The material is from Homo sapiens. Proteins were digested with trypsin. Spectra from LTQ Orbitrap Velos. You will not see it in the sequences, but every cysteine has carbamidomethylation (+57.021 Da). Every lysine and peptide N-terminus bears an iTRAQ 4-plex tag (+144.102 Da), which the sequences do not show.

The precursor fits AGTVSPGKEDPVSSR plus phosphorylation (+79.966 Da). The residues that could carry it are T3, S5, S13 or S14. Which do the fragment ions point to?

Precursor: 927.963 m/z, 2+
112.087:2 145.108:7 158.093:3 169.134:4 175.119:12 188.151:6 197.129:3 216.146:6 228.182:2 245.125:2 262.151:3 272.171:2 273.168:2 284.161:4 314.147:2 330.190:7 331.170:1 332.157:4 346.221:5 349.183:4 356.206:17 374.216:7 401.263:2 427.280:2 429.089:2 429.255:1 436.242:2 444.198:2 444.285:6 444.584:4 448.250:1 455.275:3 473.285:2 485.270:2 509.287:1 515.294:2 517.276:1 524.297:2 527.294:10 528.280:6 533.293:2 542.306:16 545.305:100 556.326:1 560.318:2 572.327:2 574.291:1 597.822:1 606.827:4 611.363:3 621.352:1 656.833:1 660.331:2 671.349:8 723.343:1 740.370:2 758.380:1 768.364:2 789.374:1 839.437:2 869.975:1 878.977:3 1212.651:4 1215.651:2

Ion evidence (b3 at 374.216 and b4 at 473.285) fits S5, not T3. A modification at S5 accounts for y3 at 349.183, y5 at 545.305 and y6 at 660.331, whereas one at S13 does not. The site that agrees with y2 at 262.151, y3 at 349.183 and y5 at 545.305 is S5 and not S14. The modified residue is S5: AGTVS[Phospho]PGKEDPVSSR.

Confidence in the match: 0.98
Peak annotations: 112.087 (imm. R-NH3), 145.108 (intact tag), 158.093 (y1-NH3), 169.134 (internal PV-CO), 175.119 (y1), 188.151 (a1), 197.129 (internal PV), 216.146 (b1), 245.125 (y2-NH3), 262.151 (y2), 273.168 (b2), 284.161 (internal PVS), 331.170 (y3-H2O), 332.157 (y3-NH3), 346.221 (a3), 349.183 (y3), 356.206 (b3-H2O), 374.216 (b3), 427.280 (internal PGK), 448.250 (y4), 455.275 (b4-H2O), 473.285 (b4), 517.276 (internal KED), 527.294 (y5-H2O), 528.280 (y5-NH3), 542.306 (b5-H3PO4), 545.305 (y5), 556.326 (internal PGKE), 574.291 (internal GKED), 606.827 (b10-H3PO4(2+)), 660.331 (y6), 671.349 (internal PGKED), 789.374 (y7), 878.977 (precursor-H3PO4(2+)), 1212.651 (b10-H3PO4), 1215.651 (y10)